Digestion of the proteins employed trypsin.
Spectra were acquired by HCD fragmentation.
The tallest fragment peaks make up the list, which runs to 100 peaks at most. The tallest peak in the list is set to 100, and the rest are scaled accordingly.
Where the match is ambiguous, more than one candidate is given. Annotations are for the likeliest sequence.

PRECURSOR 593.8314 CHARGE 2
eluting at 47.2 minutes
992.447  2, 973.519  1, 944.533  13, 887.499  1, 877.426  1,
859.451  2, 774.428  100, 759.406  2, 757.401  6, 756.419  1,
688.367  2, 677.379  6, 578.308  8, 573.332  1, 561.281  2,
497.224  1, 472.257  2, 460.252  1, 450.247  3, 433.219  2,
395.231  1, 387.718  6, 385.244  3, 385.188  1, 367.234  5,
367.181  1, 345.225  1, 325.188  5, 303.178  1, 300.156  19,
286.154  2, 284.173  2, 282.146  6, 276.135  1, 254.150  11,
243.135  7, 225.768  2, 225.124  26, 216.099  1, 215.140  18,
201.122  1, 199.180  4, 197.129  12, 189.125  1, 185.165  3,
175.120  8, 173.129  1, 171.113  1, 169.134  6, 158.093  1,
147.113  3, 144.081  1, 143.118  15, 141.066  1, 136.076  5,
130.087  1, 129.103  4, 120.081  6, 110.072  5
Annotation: y1 +R (175.120); y2 +Q (303.178); y3 +F (450.247); y4 +Q (578.308); y5 +V (677.379); y6 +P (774.428); y6²⁺ (387.718); y8 +GI (944.533); b2 +EL (243.135); b3 +G (300.156); y1-NH3 (158.093); y2-NH3 (286.154); y3-NH3 (433.219); y4-NH3 (561.281); y6-NH3 (757.401); b2-H2O (225.124); b3-H2O (282.146); b4-H2O (395.231); a2 (215.140); internal-LG-CO (143.118); internal-PV-CO (169.134); internal-LG (171.113); internal-PV (197.129); internal-QF (276.135); internal-PVQ (325.188); internal-GIPV (367.234); internal-PVQF (472.257); F immonium (120.081)
Interpretation: ELGIPVQFQR - 50%; ELGLPVQFQR - 50%
The sequence fits with Ile and with Leu.
Precursor neutral mass: 1185.648 Da